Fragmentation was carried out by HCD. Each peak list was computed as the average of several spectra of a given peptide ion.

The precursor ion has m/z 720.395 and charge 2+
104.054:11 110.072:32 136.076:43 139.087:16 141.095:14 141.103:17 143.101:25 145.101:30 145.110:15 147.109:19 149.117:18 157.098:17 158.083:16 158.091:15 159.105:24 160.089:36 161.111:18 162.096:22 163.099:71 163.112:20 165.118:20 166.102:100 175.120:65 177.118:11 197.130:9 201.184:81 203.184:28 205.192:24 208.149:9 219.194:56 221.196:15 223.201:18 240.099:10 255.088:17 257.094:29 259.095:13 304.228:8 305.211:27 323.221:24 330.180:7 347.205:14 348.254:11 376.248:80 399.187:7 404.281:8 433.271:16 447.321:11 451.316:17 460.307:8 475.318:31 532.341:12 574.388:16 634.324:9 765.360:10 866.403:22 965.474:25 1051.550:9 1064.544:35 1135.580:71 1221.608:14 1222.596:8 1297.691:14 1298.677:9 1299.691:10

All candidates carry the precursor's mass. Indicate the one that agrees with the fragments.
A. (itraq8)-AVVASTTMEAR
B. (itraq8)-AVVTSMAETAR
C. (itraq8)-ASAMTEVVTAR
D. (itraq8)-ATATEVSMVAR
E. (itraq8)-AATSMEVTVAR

B
Matched b and y ions stand at 7 for A, 9 for B, 4 for C, 3 for D and 3 for E.

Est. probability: 0.99
Interpreted peaks: 104.054 is imm. M | 158.091 is y1-NH3 | 175.120 is y1 | 305.211 is tag ion | 330.180 is y3-NH3 | 347.205 is y3 | 348.254 is a1 | 376.248 is b1 | 447.321 is a2 | 475.318 is b2 | 574.388 is b3 | 765.360 is y7 | 866.403 is y8 | 965.474 is y9 | 1064.544 is y10